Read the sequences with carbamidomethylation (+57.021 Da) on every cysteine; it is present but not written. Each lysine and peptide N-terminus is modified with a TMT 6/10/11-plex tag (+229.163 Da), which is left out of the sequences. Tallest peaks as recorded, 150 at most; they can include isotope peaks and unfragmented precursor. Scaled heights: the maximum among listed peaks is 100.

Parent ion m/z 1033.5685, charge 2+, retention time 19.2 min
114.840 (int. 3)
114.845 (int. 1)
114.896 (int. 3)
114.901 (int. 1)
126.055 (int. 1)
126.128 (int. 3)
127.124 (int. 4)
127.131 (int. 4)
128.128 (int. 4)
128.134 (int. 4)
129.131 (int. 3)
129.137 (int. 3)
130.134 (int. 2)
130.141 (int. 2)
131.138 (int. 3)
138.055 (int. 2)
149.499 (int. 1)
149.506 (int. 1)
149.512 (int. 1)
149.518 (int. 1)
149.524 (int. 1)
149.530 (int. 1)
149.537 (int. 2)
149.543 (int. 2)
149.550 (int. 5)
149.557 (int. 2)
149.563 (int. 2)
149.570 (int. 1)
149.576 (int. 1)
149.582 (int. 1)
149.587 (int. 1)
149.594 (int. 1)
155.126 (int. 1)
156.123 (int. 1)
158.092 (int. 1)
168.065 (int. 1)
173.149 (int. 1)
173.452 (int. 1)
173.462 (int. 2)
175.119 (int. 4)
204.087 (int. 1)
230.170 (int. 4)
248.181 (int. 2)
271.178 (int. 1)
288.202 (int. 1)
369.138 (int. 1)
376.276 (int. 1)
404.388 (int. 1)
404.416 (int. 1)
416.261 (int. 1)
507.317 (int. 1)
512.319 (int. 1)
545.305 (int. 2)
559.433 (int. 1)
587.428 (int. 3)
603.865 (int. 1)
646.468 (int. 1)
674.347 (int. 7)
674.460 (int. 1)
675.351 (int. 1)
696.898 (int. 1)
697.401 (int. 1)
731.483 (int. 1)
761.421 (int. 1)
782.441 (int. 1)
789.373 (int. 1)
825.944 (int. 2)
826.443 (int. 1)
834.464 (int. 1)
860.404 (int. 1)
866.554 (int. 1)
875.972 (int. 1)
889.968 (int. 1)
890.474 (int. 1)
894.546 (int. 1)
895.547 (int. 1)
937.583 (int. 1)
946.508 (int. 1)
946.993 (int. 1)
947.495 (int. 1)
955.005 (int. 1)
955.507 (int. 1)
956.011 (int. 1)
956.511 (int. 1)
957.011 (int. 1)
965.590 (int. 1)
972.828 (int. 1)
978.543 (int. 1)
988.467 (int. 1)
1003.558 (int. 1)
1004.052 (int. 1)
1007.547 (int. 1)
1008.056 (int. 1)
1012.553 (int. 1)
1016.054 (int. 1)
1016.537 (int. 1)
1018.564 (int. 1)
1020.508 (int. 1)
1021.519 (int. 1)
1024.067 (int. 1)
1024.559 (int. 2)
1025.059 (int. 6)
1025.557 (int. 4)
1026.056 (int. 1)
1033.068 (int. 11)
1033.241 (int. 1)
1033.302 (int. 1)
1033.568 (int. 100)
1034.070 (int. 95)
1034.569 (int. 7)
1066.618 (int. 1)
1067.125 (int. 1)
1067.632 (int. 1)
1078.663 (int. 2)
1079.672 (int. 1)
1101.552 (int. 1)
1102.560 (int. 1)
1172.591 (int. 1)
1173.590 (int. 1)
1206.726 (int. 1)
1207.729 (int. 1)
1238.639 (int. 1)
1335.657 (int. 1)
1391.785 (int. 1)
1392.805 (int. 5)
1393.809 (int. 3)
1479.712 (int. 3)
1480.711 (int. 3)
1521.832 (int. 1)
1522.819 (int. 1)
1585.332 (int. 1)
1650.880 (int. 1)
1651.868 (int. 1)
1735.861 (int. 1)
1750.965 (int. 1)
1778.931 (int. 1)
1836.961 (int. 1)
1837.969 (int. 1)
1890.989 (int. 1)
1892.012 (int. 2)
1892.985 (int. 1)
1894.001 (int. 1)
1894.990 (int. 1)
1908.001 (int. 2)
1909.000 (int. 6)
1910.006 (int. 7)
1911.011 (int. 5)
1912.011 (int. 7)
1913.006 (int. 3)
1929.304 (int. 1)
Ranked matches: {"KSGYAIQADEEQLR": "very high"}
PTMs: only the fixed ones | Calculated mass: 2065.1210 Da | Bond coverage: 13 of 13 | Organism: Homo sapiens | Precursor neutral mass: 2065.122 Da | Order not fixed by the main ion series: none
Fragment matches:
126.128  reporter
127.124  reporter
127.131  reporter
128.128  reporter
128.134  reporter
129.131  reporter
129.137  reporter
130.134  reporter
130.141  reporter
131.138  reporter
158.092  y1-NH3
175.119  y1
230.170  cleaved tag
271.178  y2-NH3
288.202  y2
416.261  y3
545.305  y4
559.433  a1
587.428  b1
603.865  b7²⁺
646.468  a2
674.347  y5
674.460  b2
675.351  y5 M+1
696.898  b9²⁺
697.401  b9²⁺ M+1
731.483  b3
761.421  b10²⁺
789.373  y6
825.944  b11²⁺
826.443  b11²⁺ M+1
860.404  y7
866.554  a4
889.968  b12²⁺
890.474  b12²⁺ M+1
894.546  b4
895.547  b4 M+1
937.583  a5
946.508  b13²⁺
965.590  b5
988.467  y8
1024.559  precursor-H2O²⁺
1025.059  precursor-NH3²⁺
1025.557  precursor-NH3²⁺ M+1
1026.056  precursor-NH3²⁺ M+2
1033.568  precursor²⁺
1034.070  precursor²⁺ M+1
1034.569  precursor²⁺ M+2
1078.663  b6
1079.672  b6 M+1
1101.552  y9
1102.560  y9 M+1
1172.591  y10
1173.590  y10 M+1
1206.726  b7
1207.729  b7 M+1
1335.657  y11
1392.805  b9
1393.809  b9 M+1
1479.712  y13
1480.711  y13 M+1
1521.832  b10
1650.880  b11
1778.931  b12
1892.012  b13

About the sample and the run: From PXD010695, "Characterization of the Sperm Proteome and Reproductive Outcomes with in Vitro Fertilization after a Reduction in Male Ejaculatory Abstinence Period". Source species: Homo sapiens. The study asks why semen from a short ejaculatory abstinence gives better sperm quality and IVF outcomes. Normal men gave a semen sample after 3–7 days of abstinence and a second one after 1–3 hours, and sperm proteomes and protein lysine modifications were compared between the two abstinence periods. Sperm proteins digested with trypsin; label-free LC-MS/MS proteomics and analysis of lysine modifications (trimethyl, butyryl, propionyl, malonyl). Conditions of this sample: material: sperm from semen; clinical group: normal. Peptides were generated by digestion with trypsin. Data were collected with HCD fragmentation on Orbitrap Fusion.